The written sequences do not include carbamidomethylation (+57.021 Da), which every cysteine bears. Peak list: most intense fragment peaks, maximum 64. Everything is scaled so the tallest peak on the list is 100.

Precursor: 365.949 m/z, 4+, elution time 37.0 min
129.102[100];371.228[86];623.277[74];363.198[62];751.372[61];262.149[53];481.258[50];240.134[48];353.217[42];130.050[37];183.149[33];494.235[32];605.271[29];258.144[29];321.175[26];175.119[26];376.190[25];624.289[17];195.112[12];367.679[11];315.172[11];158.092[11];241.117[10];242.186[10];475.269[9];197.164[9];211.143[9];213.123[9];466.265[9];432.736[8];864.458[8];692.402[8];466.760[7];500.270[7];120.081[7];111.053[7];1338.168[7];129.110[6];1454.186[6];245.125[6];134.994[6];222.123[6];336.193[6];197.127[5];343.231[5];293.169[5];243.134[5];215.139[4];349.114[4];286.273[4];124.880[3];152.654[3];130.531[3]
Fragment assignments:
y1	175.119
y2	262.149
y3	363.198
y4	494.235
y5	623.277
y6	751.372
y6 2+	376.190
y7	864.458
y7 2+	432.736
y8 2+	481.258
y8 3+	321.175
b2	258.144
b3	371.228
b4	500.270
y1-NH3	158.092
y2-NH3	245.125
y5-H2O	605.271
y6-NH3 2+	367.679
b2-H2O	240.134
b2-NH3	241.117
b3-H2O	353.217
b6-H2O	692.402
b8-H2O 2+	475.269
a3	343.231
int PL-CO	183.149
int PL	211.143
int EL-CO	215.139
int LK	242.186
int EL	243.134
Candidate sequences:
1) KELEPLKEMTSR - high
PTMs: none
Elemental formula: C62H109N17O21S
Calculated mass: 1459.7705 Da
Explained intensity: 73%
Bonds covered: 10 of 11
Source protein: MOB kinase activator 3B (MOB3B, Q86TA1)
Residues: 202-213
Observed mass: 1459.767 Da
Order taken from the database: K1-E2

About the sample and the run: This one is from Homo sapiens. Protease for the digest: trypsin. Fragmented using HCD.